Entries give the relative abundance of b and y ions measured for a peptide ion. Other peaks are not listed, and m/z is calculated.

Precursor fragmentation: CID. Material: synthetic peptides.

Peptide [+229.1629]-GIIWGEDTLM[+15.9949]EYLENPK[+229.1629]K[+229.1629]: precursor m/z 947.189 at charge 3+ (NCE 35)
376.276,30 "y1"
400.276,10 "b2"
415.797,40 "y3²⁺"
472.818,50 "y4²⁺"
513.360,30 "b3"
675.413,20 "y7²⁺"
699.439,20 "b4"
733.534,10 "y2"
739.935,20 "y8²⁺"
756.461,20 "b5"
830.586,50 "y3"
869.994,10 "y10²⁺"
885.503,30 "b6"
920.518,100 "y11²⁺"
978.032,10 "y12²⁺"
1000.530,40 "b7"
1071.064,30 "y14²⁺"
1073.672,20 "y5"
1101.578,10 "b8"
1164.103,20 "y15²⁺"
1186.756,10 "y6"
1214.662,20 "b9"
1220.645,10 "y16²⁺"
1738.981,10 "y10"

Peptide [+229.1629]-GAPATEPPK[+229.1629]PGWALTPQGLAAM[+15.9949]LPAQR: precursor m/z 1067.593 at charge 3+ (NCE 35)
358.229,13 "b2"
455.282,9 "b3"
471.267,9 "y4"
526.319,13 "b4"
584.352,9 "y5"
627.366,13 "b5"
634.843,9 "y12²⁺"
654.390,35 "b9²⁺"
731.387,9 "y6"
741.909,4 "y14²⁺"
756.409,74 "b6"
777.427,4 "y15²⁺"
802.424,13 "y7"
824.467,17 "b12²⁺"
853.462,13 "b7"
859.985,17 "b13²⁺"
870.467,9 "y16²⁺"
873.461,13 "y8"
898.977,17 "y17²⁺"
916.527,61 "b14²⁺"
947.504,17 "y18²⁺"
950.514,17 "b8"
967.051,70 "b15²⁺"
986.545,26 "y9"
1015.577,26 "b16²⁺"
1043.567,48 "y10"
1079.607,9 "b17²⁺"
1108.117,13 "b18²⁺"
1126.133,4 "y19²⁺"
1164.659,17 "b19²⁺"
1171.625,9 "y11"
1174.659,9 "y20²⁺"
1200.178,13 "b20²⁺"
1223.186,100 "y21²⁺"
1235.697,13 "b21²⁺"
1268.678,70 "y12"
1287.707,4 "y22²⁺"
1307.772,26 "b9"
1309.214,13 "b22²⁺"
1365.756,22 "b23²⁺"
1369.726,22 "y13"
1373.749,4 "y24²⁺"
1404.825,9 "b10"
1422.276,35 "y25²⁺"
1449.801,4 "b25²⁺"
1457.794,13 "y26²⁺"
1482.810,13 "y14"
1513.831,17 "b26²⁺"
1553.847,9 "y15"
1894.000,13 "y18"

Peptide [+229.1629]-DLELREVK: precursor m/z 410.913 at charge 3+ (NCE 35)
147.113,6 "y1"
246.181,31 "y2"
322.708,77 "y5²⁺"
345.197,13 "b1"
375.224,2 "y3"
387.229,2 "y6²⁺"
428.758,9 "b5²⁺"
443.771,14 "y7²⁺"
458.281,6 "b2"
493.279,100 "b6²⁺"
531.325,2 "y4"
542.814,35 "b7²⁺"
587.324,40 "b3"
644.409,1 "y5"

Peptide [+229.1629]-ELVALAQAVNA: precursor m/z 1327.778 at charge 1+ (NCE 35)
472.297,8 "b2"
571.365,17 "b3"
642.402,27 "b4"
755.486,38 "b5"
826.524,41 "b6"
954.582,52 "b7"
1025.619,80 "b8"
1124.688,100 "b9"
1238.731,38 "b10"

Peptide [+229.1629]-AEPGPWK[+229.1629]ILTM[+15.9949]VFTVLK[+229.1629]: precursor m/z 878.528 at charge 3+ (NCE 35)
376.276,56 "y1"
430.250,44 "b2"
489.360,56 "y2"
588.428,22 "y3"
592.352,22 "y8²⁺"
612.861,33 "b7²⁺"
669.403,56 "b8²⁺"
689.476,44 "y4"
705.436,11 "y10²⁺"
725.945,78 "b9²⁺"
776.469,33 "b10²⁺"
836.544,78 "y5"
849.986,89 "b11²⁺"
867.456,11 "b6"
899.521,56 "b12²⁺"
935.613,22 "y6"
973.055,44 "b13²⁺"
1023.579,22 "b14²⁺"
1073.113,33 "b15²⁺"
1082.648,11 "y7"
1102.668,100 "y15²⁺"
1129.655,44 "b16²⁺"
1183.696,11 "y8"

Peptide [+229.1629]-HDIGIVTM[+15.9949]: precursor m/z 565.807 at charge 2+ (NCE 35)
166.053,6 "y1"
267.101,48 "y2"
326.684,2 "b4²⁺"
366.169,21 "y3"
367.229,4 "b1"
383.226,10 "b5²⁺"
432.761,16 "b6²⁺"
479.253,2 "y4"
482.256,6 "b2"
483.285,28 "b7²⁺"
536.275,5 "y5"
595.340,11 "b3"
649.359,3 "y6"
652.362,7 "b4"
764.386,4 "y7"
765.446,63 "b5"
864.514,100 "b6"
965.562,23 "b7"

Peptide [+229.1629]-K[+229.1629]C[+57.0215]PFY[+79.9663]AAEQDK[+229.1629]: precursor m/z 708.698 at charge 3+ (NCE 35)
294.218,12 "b1²⁺"
374.706,16 "y4²⁺"
376.276,100 "y1"
410.224,2 "y5²⁺"
422.759,3 "b3²⁺"
445.743,8 "y6²⁺"
491.303,25 "y2"
496.294,32 "b4²⁺"
567.258,6 "y7²⁺"
587.428,37 "b1"
617.808,39 "b5²⁺"
619.361,40 "y3"
640.792,6 "y8²⁺"
653.327,57 "b6²⁺"
688.846,86 "b7²⁺"
747.459,12 "b2"
748.404,25 "y4"
753.367,42 "b8²⁺"
769.333,12 "y10²⁺"
817.396,34 "b9²⁺"
819.441,23 "y5"
844.512,6 "b3"
874.910,41 "b10²⁺"
890.478,41 "y6"
991.580,4 "b4"
1133.508,6 "y7"
1280.576,2 "y8"
1376.684,2 "b7"
1377.629,11 "y9"
1505.726,2 "b8"
1633.785,1 "b9"